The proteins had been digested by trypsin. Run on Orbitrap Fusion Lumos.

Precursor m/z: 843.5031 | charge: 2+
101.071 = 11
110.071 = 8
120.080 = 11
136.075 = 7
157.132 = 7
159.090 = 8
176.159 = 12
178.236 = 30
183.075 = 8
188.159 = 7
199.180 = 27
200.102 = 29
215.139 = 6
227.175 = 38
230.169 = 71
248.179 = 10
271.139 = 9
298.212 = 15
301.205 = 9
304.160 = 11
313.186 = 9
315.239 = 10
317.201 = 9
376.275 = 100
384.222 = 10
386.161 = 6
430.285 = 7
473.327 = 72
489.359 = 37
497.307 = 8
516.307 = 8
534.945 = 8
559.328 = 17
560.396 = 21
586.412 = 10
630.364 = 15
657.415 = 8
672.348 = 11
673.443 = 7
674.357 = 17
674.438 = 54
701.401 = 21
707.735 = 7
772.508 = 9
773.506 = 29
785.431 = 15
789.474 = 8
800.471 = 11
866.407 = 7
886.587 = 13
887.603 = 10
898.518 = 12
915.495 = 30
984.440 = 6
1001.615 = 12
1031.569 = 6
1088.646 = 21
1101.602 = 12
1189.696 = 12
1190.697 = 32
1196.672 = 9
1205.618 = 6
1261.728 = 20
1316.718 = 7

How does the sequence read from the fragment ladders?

Precursor: m/z 843.5031; charge: 2+; neutral mass: 1684.992 Da.

y ladder, read from the C-terminal end, beginning with water plus a proton (19.018):
y1 376.275: +357.257 = K(+229.16)
y2 489.359: +113.084 = L/I
y3 560.396: +71.037 = A
y4 674.438: +114.042 = N
y5 773.506: +99.068 = V
y6 886.587: +113.081 = L/I
y7 1001.615: +115.028 = D
y8 1088.646: +87.031 = S
y9 1189.696: +101.050 = T
Whole peptide (MH+) minus the last y ion: 496.30 = a gap of unknown composition

b series read N-terminus first; origin at a proton (1.007):
b2 227.175: +226.168 = tentatively L/I + L/I
b3 298.212: +71.037 = A
b5 497.307: +199.095 = a gap, perhaps A + Q

Combined: (226.168 Da)A(199.095 Da)TSDLVNALK(+229.16). These steps give only the mass of each gap. Leu and Ile weigh the same, so both are written L.

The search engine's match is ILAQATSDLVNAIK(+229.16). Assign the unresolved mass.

226.168 Da is IL, whose residues add up to 226.168.
199.095 Da is QA, whose residues add up to 199.096.
Its calculated mass is 1684.993 Da, and the precursor gives 1684.992.

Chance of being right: 99%
Ion assignments:
101.07 → imm(Q)
199.18 → a2
227.18 → b2
230.17 → cleaved tag
271.14 → internal AQA
298.21 → b3
313.19 → internal LAQ
376.28 → y1
384.22 → internal LAQA
489.36 → y2
497.31 → b5
560.40 → y3
657.42 → y4-NH3
674.44 → y4
773.51 → y5
886.59 → y6
1001.62 → y7
1088.65 → y8
1189.70 → y9